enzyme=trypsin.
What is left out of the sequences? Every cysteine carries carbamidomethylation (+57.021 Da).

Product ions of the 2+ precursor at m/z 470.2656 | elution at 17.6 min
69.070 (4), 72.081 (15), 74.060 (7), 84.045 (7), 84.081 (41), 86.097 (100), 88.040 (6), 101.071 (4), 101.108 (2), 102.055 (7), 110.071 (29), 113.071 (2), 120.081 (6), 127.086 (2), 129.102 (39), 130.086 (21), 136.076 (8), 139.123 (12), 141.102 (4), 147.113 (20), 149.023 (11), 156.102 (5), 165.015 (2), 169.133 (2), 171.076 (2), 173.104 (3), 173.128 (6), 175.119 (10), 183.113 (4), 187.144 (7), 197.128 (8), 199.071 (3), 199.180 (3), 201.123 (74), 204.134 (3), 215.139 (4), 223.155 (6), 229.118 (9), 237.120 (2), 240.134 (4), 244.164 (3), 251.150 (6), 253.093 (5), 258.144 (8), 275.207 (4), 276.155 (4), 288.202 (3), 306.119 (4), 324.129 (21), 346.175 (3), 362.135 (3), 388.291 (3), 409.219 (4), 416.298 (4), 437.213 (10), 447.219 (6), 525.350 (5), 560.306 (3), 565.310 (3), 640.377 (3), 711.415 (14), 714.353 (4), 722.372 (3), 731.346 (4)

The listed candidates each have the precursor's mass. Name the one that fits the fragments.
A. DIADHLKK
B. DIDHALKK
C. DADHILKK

Chosen: A (DIADHLKK).

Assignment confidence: 99%
Annotated peaks: y1 = 147.113; y2 = 275.207; y3 = 388.291; y4 = 525.350; y5 = 640.377; y6 = 711.415; b2 = 229.118; y1-18 = 129.102; y1-17 = 130.086; a1 = 88.040; a2 = 201.123; int(HL-28) = 223.155; int(HL) = 251.150; int(DH) = 253.093; int(ADH) = 324.129; int(IADH) = 437.213; imm K-17 = 84.081; imm L/I = 86.097; imm K = 101.108; imm H = 110.071